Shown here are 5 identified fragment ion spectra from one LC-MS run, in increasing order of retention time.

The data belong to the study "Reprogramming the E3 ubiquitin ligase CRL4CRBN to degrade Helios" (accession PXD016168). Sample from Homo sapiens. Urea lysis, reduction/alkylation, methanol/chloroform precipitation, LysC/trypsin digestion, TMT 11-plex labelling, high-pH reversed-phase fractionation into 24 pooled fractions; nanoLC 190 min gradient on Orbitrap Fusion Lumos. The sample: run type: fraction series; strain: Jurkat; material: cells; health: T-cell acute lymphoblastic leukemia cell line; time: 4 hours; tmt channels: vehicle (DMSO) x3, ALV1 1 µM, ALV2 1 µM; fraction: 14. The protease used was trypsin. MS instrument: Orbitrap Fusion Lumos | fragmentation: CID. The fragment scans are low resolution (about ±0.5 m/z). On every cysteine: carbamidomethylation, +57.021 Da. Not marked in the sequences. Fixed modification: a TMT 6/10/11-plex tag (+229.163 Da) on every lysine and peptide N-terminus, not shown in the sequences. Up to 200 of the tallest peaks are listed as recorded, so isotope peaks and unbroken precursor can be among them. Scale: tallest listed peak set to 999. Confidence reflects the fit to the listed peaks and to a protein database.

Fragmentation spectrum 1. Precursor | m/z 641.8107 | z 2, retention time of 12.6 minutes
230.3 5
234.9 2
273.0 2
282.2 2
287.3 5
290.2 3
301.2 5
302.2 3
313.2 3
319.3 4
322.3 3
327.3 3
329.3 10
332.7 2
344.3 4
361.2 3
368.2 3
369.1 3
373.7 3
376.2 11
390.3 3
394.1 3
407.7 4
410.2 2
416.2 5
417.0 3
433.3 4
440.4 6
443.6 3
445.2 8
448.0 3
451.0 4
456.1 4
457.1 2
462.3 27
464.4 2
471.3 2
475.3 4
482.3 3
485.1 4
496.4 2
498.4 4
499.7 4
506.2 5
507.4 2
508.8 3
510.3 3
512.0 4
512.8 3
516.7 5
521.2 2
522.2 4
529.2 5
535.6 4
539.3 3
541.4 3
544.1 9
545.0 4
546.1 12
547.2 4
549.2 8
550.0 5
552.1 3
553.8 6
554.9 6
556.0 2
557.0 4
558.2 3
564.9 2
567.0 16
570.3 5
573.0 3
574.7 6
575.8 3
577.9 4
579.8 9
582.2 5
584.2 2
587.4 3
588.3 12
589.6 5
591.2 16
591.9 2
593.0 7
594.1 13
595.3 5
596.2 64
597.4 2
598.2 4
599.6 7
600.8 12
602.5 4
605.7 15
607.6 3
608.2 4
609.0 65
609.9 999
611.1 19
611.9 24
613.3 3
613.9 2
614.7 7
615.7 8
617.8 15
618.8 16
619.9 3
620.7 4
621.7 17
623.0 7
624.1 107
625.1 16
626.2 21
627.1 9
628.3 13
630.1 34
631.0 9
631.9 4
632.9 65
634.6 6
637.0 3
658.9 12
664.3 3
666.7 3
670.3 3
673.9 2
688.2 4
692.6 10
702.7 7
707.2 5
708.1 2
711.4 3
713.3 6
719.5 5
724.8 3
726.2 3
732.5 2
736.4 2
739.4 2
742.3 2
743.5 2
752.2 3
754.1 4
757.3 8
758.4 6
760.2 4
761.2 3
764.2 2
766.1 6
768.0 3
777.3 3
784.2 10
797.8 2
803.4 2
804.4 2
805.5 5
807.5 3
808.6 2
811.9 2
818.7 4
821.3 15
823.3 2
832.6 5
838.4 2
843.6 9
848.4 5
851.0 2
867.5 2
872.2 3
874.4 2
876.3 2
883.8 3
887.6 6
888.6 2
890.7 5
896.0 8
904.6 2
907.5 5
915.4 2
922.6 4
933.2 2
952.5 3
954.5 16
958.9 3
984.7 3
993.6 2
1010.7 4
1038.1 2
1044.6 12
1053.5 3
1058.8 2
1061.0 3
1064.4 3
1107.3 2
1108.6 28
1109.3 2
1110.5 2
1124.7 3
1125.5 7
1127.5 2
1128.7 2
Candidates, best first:
#1 VSM[Oxidation]EETADR [0.90]
Fragment matches: y4+ 462.3 | p-H2O++ 632.9 | b8+ 1108.6

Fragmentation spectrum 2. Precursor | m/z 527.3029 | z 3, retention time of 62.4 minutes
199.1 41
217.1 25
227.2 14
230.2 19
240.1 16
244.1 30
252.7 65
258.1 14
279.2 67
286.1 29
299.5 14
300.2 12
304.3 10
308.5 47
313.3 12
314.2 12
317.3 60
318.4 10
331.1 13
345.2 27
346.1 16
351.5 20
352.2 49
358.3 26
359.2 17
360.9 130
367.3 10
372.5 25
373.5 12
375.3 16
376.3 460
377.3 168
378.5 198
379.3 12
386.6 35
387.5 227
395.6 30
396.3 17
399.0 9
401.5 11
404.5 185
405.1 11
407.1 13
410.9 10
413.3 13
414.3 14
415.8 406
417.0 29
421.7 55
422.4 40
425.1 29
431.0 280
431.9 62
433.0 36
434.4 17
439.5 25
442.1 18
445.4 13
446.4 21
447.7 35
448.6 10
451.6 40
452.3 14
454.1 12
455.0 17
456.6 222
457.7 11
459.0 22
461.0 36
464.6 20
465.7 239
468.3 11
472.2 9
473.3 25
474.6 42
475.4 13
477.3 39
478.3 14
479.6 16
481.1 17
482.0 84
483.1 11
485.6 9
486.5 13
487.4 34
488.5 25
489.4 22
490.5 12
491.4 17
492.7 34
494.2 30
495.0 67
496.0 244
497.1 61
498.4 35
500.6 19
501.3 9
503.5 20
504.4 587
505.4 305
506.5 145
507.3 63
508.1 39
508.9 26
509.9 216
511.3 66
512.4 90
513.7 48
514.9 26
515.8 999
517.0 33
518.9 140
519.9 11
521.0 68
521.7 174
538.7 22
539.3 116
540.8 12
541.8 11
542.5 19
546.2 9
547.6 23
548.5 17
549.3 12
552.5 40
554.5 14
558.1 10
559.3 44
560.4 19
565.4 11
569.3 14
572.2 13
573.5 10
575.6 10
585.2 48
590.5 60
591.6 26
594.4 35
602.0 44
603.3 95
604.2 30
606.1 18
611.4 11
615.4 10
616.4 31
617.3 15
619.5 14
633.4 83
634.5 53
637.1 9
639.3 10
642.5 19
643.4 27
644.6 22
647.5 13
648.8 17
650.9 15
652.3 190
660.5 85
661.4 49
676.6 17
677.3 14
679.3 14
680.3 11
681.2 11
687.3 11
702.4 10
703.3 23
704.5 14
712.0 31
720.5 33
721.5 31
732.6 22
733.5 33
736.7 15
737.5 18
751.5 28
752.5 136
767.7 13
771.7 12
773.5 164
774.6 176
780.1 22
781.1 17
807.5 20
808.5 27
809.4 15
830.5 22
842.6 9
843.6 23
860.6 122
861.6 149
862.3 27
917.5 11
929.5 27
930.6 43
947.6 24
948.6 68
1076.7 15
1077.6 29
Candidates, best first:
#1 SLETLSSEQK [0.99]
Fragment matches: y4++ 360.9 | y1+ 376.3 | y1+ iso1 377.3 | b5-H2O++ 378.5 | b5++ 387.5 | y5++ 404.5 | b6++ 431.0 | y2+ 504.4 | p-H2O+++ 521.7 | b3+ 559.3 | b3+ iso1 560.4 | b9++ 603.3 | y3+ 633.4 | b4+ 660.5 | y4+ 720.5 | b5+ 773.5 | y5+ 807.5 | b6+ 860.6 | b7+ 947.6

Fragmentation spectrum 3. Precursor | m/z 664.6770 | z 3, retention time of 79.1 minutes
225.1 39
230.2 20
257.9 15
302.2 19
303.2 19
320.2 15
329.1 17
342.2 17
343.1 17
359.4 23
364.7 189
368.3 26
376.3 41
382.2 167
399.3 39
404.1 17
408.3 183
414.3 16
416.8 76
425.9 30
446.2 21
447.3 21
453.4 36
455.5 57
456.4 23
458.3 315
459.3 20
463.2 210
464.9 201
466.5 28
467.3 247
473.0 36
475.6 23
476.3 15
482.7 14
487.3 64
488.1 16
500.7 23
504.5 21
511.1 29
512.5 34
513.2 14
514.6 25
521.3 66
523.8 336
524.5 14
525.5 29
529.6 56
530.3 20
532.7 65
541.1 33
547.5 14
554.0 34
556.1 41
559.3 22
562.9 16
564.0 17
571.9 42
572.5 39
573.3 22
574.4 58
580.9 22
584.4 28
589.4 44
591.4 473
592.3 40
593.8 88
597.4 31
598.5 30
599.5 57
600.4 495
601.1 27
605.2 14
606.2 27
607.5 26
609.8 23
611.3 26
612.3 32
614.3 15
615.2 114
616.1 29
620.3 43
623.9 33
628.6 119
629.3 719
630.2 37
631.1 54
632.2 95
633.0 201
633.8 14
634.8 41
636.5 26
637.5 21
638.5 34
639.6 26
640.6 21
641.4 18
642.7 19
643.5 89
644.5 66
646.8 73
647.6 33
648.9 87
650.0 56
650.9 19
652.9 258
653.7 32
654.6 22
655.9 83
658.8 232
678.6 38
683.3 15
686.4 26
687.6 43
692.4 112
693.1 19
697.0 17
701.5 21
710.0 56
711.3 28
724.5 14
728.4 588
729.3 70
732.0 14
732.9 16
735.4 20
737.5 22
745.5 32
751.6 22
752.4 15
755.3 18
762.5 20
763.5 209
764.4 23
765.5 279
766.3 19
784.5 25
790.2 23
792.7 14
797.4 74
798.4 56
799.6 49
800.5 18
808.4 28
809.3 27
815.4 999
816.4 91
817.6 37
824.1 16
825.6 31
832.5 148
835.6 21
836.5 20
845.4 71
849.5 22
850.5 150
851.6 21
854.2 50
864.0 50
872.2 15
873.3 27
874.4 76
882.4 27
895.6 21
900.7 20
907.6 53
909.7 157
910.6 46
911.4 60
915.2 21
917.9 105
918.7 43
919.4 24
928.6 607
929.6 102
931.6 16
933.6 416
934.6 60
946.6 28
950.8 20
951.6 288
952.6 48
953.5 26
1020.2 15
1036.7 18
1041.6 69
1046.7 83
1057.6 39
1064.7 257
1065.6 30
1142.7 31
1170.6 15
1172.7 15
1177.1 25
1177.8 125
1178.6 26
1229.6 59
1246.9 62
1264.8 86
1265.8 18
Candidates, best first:
#1 EQLYSTILSHQCQR [0.99]
Fragment matches: b1+ 359.4 | y5++ 364.7 | y6++ 408.3 | y3+ 463.2 | y7++ 464.9 | b2+ 487.3 | b2+ iso1 488.1 | b7-H2O++ 523.8 | y4+ 591.4 | y4+ iso1 592.3 | b3+ 600.4 | y10++ 615.2 | b9++ 633.0 | p-H2O+++ 658.8 | b10-H2O++ 692.4 | y5+ 728.4 | y5+ iso1 729.3 | b4+ 763.5 | b4+ iso1 764.4 | b11++ 765.5 | y6+ 815.4 | y6+ iso1 816.4 | b5-H2O+ 832.5 | b5+ 850.5 | b5+ iso1 851.6 | b13++ 909.7 | y7+ 928.6 | y7+ iso1 929.6 | b6-H2O+ 933.6 | b6+ 951.6 | b6+ iso1 952.6 | y8+ 1041.6 | b7-H2O+ 1046.7 | b7+ 1064.7 | b7+ iso1 1065.6 | y9+ 1142.7 | b8+ 1177.8 | b8+ iso1 1178.6 | y10+ 1229.6 | b9+ 1264.8 | b9+ iso1 1265.8

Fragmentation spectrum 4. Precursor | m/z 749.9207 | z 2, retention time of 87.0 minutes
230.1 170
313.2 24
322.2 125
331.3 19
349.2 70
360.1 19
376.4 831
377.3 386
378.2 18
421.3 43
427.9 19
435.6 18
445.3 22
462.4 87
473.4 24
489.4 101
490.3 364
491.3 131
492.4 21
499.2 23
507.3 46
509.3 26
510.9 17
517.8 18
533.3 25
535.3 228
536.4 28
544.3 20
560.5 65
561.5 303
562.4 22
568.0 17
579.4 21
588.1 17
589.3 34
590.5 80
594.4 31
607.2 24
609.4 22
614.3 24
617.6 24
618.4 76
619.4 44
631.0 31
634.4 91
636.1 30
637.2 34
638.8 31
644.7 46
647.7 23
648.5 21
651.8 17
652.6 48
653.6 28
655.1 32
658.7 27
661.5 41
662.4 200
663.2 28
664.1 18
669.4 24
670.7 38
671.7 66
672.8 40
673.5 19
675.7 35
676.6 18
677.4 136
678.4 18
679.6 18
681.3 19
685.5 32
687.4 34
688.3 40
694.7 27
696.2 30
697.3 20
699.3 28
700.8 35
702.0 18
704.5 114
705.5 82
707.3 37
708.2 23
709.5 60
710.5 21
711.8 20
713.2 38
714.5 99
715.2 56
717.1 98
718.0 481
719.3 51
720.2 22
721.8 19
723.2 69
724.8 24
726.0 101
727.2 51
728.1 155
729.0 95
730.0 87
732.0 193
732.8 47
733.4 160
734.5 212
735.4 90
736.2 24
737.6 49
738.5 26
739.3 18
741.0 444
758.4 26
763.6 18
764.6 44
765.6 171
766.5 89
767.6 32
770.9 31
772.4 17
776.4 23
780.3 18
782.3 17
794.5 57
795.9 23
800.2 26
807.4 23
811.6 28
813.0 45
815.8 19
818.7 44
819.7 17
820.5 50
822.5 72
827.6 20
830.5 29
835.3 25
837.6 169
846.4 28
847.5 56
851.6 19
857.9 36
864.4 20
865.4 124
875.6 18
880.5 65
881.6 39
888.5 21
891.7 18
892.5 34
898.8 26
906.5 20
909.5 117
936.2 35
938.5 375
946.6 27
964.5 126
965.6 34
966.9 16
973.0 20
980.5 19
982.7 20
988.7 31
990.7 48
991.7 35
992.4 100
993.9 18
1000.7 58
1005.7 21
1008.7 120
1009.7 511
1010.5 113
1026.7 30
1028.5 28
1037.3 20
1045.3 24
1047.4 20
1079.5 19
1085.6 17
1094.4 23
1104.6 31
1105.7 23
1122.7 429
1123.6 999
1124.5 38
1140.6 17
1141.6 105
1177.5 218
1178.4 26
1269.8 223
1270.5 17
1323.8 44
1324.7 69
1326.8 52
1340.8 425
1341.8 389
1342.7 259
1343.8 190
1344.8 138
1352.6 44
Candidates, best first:
#1 FIATCSVDK [0.99]
Fragment matches: y1+ 376.4 | a2+ 462.4 | b2+ 490.3 | b3+ 561.5 | b3+ iso1 562.4 | y3+ 590.5 | b4+ 662.4 | y4+ 677.4 | y4+ iso1 678.4 | p-H2O++ 741.0 | b5+ 822.5 | y5+ 837.6 | b6+ 909.5 | y6+ 938.5 | b7-H2O+ 990.7 | b7+ 1008.7 | y7+ 1009.7 | y7+ iso1 1010.5 | y8+ 1122.7 | b8+ 1123.6 | b8+ iso1 1124.5

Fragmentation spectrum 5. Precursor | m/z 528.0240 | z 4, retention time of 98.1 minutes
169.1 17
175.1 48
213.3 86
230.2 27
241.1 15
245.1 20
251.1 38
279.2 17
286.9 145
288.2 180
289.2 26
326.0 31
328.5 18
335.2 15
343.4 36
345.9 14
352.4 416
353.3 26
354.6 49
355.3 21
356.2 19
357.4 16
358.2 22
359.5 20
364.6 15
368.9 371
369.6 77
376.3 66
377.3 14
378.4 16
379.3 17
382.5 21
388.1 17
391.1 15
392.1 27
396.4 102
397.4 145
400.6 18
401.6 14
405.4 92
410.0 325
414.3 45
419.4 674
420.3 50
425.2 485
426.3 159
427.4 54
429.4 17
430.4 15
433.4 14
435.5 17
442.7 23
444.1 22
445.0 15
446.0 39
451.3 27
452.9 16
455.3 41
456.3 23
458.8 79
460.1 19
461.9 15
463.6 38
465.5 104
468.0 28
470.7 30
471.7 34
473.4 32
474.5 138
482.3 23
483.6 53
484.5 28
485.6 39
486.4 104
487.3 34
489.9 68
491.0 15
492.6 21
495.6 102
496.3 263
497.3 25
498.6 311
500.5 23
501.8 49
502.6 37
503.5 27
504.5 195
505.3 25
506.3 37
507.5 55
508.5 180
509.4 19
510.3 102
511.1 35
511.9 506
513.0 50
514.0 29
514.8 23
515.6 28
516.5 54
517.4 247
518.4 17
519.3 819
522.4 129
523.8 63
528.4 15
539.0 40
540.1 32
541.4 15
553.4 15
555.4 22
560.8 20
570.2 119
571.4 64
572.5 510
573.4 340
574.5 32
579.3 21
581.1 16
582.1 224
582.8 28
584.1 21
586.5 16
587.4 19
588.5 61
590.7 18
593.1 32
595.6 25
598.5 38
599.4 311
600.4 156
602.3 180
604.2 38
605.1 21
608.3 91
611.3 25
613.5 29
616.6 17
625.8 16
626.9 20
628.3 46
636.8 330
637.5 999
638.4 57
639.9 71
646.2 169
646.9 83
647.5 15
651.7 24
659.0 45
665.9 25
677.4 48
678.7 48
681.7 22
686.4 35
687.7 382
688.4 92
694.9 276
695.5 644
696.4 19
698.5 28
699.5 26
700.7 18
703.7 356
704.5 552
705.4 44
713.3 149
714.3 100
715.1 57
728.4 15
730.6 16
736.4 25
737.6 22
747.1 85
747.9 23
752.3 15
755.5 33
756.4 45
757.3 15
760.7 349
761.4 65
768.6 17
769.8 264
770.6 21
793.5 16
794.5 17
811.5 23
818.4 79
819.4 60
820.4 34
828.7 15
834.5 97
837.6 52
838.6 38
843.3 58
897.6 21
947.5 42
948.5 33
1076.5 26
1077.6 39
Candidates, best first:
#1 GAAGLHTPVEEDMFHLR [0.99]
Fragment matches: y3++ 213.3 | y4++ 286.9 | y2+ 288.2 | y5++ 352.4 | b2+ 358.2 | b6++ 368.9 | y6++ 410.0 | b7++ 419.4 | y3+ 425.2 | y3+ iso1 426.3 | y7++ 474.5 | b4+ 486.4 | b4+ iso1 487.3 | y12+++ 504.5 | b9-H2O++ 508.5 | b9++ 517.4 | y4+ 572.5 | b10++ 582.1 | b5+ 599.4 | b5+ iso1 600.4 | y10++ 636.8 | y11++ 687.7 | b12-H2O++ 694.9 | b12++ or y5+ 703.7 | b6+ 736.4 | y12-H2O++ 747.1 | b13-H2O++ 760.7 | b13++ 769.8 | y6+ 818.4 | b7+ 837.6 | y7+ 947.5 | y7+ iso1 948.5 | y8+ 1076.5